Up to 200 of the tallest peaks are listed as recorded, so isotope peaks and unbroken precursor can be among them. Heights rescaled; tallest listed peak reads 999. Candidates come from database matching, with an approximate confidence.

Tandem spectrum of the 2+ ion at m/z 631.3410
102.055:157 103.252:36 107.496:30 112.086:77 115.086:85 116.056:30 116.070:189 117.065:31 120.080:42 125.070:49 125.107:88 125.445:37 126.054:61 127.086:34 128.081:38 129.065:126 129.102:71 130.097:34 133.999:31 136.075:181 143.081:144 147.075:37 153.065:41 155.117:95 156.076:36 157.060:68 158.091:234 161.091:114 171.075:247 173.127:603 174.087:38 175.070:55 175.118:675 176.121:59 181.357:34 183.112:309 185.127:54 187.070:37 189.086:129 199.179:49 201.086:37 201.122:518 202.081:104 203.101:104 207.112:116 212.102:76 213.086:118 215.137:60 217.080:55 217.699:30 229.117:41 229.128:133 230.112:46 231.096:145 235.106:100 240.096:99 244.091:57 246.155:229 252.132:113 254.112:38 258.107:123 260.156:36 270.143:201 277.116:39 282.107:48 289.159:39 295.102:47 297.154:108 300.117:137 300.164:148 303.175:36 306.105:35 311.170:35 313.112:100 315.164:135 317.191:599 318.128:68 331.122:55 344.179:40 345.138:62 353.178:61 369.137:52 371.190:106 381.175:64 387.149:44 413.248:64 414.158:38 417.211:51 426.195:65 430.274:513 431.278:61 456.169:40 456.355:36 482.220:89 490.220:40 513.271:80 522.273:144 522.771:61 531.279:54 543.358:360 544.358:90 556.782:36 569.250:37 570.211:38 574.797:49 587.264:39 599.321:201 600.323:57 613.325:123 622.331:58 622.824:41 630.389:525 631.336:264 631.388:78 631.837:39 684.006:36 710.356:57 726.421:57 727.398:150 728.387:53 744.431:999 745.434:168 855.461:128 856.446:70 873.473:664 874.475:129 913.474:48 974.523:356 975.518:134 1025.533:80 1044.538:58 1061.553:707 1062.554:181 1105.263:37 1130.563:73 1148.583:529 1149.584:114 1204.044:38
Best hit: LSSTENSLIAAR (almost certain)
Mods: none
Monoisotopic mass: 1260.6674 Da
Bonds covered: 10 of 11
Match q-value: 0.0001
Precursor neutral mass: 1260.667 Da
Residues whose order the peaks leave open: N6-S7
Marked peaks: 102.055 is immonium E; 112.086 is immonium R-NH3; 115.086 is int AA-CO; 143.081 is int AA; 147.075 is int SS-CO; 157.060 is int SS-H2O; 158.091 is y1-NH3; 161.091 is int ST-CO; 171.075 is int ST-H2O; 173.127 is a2; 174.087 is int NS-CO; 175.070 is int SS; 175.118 is y1; 176.121 is y1 M+1; 183.112 is b2-H2O; 185.127 is int IA; 189.086 is int ST; 201.122 is b2; 202.081 is int NS; 203.101 is int TE-CO; 213.086 is int TE-H2O; 229.128 is y2-NH3; 231.096 is int TE; 244.091 is int EN; 246.155 is y2; 260.156 is a3; 270.143 is b3-H2O; 297.154 is int NSL-H2O; 300.117 is int STE-H2O; 300.164 is y3-NH3; 313.112 is int ENS-H2O; 315.164 is int NSL; 317.191 is y3; 318.128 is int STE; 331.122 is int ENS; 345.138 is int TEN; 371.190 is b4-H2O; 413.248 is y4-NH3; 430.274 is y4; 431.278 is y4 M+1; 522.273 is y10-H2O++; 522.771 is y10-H2O++ M+1; 531.279 is y10++; 543.358 is y5; 544.358 is y5 M+1; 574.797 is y11++; 622.331 is precursor-H2O++; 622.824 is precursor-NH3++; 631.336 is precursor++; 631.837 is precursor++ M+1; 726.421 is y7-H2O; 727.398 is y7-NH3; 744.431 is y7; 745.434 is y7 M+1; 855.461 is y8-H2O; 856.446 is y8-NH3; 873.473 is y8; 874.475 is y8 M+1; 974.523 is y9; 975.518 is y9 M+1; 1061.553 is y10; 1062.554 is y10 M+1; 1130.563 is y11-H2O; 1148.583 is y11; 1149.584 is y11 M+1

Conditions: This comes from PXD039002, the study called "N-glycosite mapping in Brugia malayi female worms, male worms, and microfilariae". Sample organism: Brugia malayi. Sample conditions: material: whole worms; time: adult male; treatment: PNGase F deglycosylation in 18O water; extract: total tryptic peptides (no enrichment). The digest was prepared with trypsin. Instrument of acquisition: Q Exactive.